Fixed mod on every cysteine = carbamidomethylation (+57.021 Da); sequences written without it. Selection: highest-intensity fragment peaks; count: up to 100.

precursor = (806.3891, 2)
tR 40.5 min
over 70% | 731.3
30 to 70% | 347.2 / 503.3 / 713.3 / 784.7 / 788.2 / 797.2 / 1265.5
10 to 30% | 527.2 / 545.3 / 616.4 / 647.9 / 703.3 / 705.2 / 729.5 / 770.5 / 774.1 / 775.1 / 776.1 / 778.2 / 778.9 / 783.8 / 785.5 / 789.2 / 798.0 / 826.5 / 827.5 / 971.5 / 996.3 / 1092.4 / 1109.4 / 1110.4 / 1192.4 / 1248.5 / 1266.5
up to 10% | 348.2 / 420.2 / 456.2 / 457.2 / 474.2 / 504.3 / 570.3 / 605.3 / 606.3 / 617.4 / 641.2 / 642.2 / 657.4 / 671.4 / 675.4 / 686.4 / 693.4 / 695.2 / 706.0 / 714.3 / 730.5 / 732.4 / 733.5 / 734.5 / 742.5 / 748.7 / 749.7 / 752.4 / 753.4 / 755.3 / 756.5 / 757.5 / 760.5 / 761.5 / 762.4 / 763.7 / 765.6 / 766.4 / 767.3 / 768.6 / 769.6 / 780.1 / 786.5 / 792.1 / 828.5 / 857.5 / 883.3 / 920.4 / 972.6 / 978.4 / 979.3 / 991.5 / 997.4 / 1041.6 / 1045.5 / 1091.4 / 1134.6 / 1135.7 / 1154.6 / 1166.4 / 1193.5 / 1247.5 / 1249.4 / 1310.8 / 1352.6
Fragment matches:
| m/z | ion |
|---|---|
| 347.2 | y3 +SIK |
| 503.3 | y5 +GV |
| 616.4 | y6 +I |
| 729.5 | y7 +I |
| 857.5 | y8 +Q |
| 971.5 | y9 +N |
| 1134.6 | y10 +Y |
| 647.9 | y11(2+) +C |
| 641.2 | b5 |
| 755.3 | b6 +N |
| 883.3 | b7 +Q |
| 996.3 | b8 +I |
| 1109.4 | b9 +I |
| 1166.4 | b10 +G |
| 1265.5 | b11 +V |
| 1352.6 | b12 +S |
| 978.4 | b8-H2O |
| 1091.4 | b9-H2O |
| 1092.4 | b9-NH3 |
| 1247.5 | b11-H2O |
| 1248.5 | b11-NH3 |
| 797.2 | prec-H2O(2+) |
| 504.3 | y5 M+1 |
| 617.4 | y6 M+1 |
| 730.5 | y7 M+1 |
| 972.6 | y9 M+1 |
| 997.4 | b8 M+1 |
| 1110.4 | b9 M+1 |
| 1135.7 | y10 M+1 |
| 1249.4 | b11-NH3 M+1 |
| 1266.5 | b11 M+1 |
Proposed sequence: DSDCYNQIIGVSIK [very high, 99%]
Modified residues: only the fixed ones
Explained intensity: 39%
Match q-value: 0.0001
Observed mass: 1610.764 Da

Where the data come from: Sample details: run type: standard; material: synthetic tryptic peptide pool. Acquisition details: instrument Orbitrap Fusion ETD, fragmentation CID. Fragment tolerance: 0.5 m/z. The sample consists of synthetic peptides.